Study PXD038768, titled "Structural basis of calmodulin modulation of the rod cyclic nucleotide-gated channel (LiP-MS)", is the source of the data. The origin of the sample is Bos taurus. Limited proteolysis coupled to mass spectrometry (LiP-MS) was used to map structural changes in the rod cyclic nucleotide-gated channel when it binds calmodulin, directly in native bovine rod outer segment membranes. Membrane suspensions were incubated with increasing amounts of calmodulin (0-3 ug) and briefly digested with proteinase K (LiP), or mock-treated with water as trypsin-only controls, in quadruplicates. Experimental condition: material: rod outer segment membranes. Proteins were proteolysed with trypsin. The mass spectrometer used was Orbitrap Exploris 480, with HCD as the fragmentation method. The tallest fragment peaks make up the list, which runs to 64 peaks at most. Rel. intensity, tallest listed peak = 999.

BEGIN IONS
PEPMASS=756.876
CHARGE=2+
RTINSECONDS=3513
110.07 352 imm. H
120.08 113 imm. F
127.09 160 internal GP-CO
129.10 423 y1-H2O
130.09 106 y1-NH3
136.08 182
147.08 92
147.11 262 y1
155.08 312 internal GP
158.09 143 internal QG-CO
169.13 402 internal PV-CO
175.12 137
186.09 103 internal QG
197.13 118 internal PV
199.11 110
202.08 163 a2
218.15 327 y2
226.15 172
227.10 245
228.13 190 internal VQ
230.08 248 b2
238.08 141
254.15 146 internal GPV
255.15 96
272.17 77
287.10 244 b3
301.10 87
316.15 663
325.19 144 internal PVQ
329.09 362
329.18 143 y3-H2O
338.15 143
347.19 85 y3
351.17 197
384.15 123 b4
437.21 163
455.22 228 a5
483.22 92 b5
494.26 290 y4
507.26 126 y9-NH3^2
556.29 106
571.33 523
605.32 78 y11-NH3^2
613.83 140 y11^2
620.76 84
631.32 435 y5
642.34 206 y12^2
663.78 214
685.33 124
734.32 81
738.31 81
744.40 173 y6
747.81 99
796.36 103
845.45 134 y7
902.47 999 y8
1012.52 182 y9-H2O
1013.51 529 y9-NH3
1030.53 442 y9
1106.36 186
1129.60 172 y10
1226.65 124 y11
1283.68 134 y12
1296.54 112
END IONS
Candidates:
#1 [+57.0215]-GDGPVQGTIHFEAK | 0.70
Neutral mass: 1511.737 Da